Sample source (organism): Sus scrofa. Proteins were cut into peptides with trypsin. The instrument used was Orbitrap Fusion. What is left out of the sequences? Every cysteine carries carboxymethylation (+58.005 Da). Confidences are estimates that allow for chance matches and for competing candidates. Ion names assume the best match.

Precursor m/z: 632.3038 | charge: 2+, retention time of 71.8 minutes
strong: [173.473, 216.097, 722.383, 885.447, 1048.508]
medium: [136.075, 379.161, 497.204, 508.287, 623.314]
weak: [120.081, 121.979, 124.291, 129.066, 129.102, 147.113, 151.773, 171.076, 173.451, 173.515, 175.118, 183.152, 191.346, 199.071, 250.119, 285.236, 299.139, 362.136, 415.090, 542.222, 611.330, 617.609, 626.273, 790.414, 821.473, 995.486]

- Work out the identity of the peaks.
  175.118 [y(1)], 508.287 [y(4)], 623.314 [y(5)], 722.383 [y(6)], 885.447 [y(7)], 1048.508 [y(8)], 216.097 [b(2)], 379.161 [b(3)], 542.222 [b(4)], 199.071 [b(2)-NH3], 362.136 [b(3)-NH3], 120.081 [imm F], 136.075 [imm Y]

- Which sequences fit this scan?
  {"TNYYVDFSVR": 0.99}

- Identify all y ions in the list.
  y1, y4, y5, y6, y7 and y8.

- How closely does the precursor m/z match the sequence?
  By calculation the m/z is 632.3039, which means an error of -0.1 ppm.